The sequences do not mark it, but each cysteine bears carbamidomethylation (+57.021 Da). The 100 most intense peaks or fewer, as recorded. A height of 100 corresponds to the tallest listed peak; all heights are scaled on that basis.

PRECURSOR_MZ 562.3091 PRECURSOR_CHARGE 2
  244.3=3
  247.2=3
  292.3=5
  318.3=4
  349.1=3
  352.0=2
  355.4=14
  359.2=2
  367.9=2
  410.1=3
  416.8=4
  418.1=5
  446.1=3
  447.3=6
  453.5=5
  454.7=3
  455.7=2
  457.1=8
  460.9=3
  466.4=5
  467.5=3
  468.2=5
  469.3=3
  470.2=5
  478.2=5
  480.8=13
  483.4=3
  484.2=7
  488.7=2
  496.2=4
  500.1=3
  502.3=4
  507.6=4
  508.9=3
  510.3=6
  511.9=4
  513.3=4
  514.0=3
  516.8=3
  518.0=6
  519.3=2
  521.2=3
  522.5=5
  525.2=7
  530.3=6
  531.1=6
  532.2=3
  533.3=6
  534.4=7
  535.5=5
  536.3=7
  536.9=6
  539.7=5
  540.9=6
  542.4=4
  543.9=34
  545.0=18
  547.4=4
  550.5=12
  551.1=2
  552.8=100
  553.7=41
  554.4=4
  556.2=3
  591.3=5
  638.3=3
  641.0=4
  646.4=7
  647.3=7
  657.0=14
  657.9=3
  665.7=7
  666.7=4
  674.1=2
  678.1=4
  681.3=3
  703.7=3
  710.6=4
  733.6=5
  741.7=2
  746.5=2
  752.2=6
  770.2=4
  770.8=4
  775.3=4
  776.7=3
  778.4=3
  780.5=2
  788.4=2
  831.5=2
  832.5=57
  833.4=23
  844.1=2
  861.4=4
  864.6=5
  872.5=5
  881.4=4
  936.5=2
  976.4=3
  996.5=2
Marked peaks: 349.1 b3; 359.2 y3; 478.2 b4; 480.8 y9^2; 533.3 y5; 552.8 parent-H2O^2; 591.3 b5; 646.4 y6; 832.5 y8; 833.4 y8+i; 861.4 b8-NH3
Ranked matches:
1. YKGEISSIAR (confident)
Calculated mass: 1122.6033 Da
Precursor mass error: +0.3 ppm
Precursor neutral mass: 1122.604 Da
Residues whose order the peaks leave open: I8-R10

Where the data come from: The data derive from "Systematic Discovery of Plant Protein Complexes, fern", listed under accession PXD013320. Organism of origin: Ceratopteris richardii. The proteins had been digested by trypsin. The experiment used Orbitrap Fusion as its mass spectrometer. MS2 resolution: low (0.5 m/z tolerance).